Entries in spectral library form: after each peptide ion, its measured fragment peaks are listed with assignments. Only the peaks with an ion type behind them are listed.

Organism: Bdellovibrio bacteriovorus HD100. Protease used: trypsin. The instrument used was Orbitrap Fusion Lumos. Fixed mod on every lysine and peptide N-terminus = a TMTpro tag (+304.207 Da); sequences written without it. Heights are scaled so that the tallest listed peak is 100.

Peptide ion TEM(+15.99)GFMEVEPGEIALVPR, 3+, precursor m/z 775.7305
(120.080 26) imm. F
(155.081 5) internal PG
(201.122 5) internal EV-CO
(229.118 4) internal EV
(255.143 4) y_2-NH3
(261.089 15) internal ME
(272.170 16) y_2
(284.123 18) internal EPG
(371.239 11) y_3
(397.207 8) internal PGEI
(406.260 4) b_1
(468.244 7) internal PGEIA
(476.281 10) y_9(2+)
(484.321 14) y_4
(535.302 13) b_2
(555.358 25) y_5
(581.328 6) y_11-H2O(2+)
(618.342 4) b_3-CH4SO
(668.443 16) y_6
(675.360 6) b_4-CH4SO
(682.338 16) b_3
(721.345 4) b_4-H2O
(739.359 60) b_4
(797.485 8) y_7
(822.427 9) y_15(2+)
(854.505 17) y_8
(858.432 10) a_5
(886.427 51) b_5
(951.558 100) y_9
(953.464 5) b_6-CH4SO
(1017.468 12) b_6
(1062.594 4) y_10-H2O
(1080.599 20) y_10
(1082.509 8) b_7-CH4SO
(1146.504 21) b_7
(1179.673 9) y_11
(1308.710 6) y_12
(1310.616 3) b_9-CH4SO
(1311.623 3) b_9-CH4SO 13C
(1374.619 5) b_9
(1439.750 3) y_13
(1440.755 3) y_13 13C
Probability correct: 99%

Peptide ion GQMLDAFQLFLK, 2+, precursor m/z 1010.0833
(362.234 65) b_1
(451.317 92) y_1
(490.292 73) b_2
(564.404 60) y_2
(824.555 65) y_4
(849.449 78) b_5
(920.480 76) b_6
(1067.545 78) b_7
(1195.600 100) b_8
(1285.741 53) y_8
(1455.766 93) b_10
Probability correct: 99%